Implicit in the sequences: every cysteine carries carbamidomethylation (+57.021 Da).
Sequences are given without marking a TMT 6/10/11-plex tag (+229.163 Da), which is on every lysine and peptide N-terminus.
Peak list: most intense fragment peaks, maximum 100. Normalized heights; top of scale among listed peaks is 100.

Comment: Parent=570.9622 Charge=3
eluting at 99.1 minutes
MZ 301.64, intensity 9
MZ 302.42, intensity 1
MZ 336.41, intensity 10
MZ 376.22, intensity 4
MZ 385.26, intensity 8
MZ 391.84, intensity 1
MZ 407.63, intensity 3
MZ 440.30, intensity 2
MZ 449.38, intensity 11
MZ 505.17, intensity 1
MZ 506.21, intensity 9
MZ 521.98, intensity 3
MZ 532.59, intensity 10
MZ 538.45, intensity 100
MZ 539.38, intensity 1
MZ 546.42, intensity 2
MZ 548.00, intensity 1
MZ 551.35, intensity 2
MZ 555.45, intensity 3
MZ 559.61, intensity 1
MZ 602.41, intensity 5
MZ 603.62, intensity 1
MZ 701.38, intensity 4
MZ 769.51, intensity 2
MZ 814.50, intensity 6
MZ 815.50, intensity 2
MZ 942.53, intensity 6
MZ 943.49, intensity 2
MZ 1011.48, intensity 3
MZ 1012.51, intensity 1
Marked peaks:
- y(3)++, 301.64
- y(4)-H3PO4++, 336.41
- y(1), 376.22
- y(4)++, 385.26
- b(5)++, 407.63
- y(5)++, 449.38
- b(7)-H3PO4++ or y(6)++, 506.21
- precursor-H3PO4+++, 538.45
- y(3), 602.41
- b(4), 701.38
- y(4), 769.51
- b(5), 814.50
- b(5) isotope, 815.50
- b(6), 942.53
- b(6) isotope, 943.49
- b(7)-H3PO4, 1011.48
- b(7)-H3PO4 isotope, 1012.51
ID: LNDELQS[+79.9663]PEK
Certainty: probable, 85%
Chemical formula: C65[13C]8H122N15[15N]2O27P
Share of listed intensity explained: 86%
Bonds covered: 5 of 9
Observed mass: 1709.865 Da

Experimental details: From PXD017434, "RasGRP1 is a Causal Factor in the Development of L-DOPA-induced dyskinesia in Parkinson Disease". Sample organism: Mus musculus. Conditions of this sample: material: striatum; treatment: L-DOPA; extract: phosphopeptide enrichment (Fe-NTA). Protease for the digest: trypsin. The peptide ions were fragmented by CID; the mass spectrometer was Orbitrap Fusion. Fragments were measured at unit resolution, so match them within 0.5 m/z.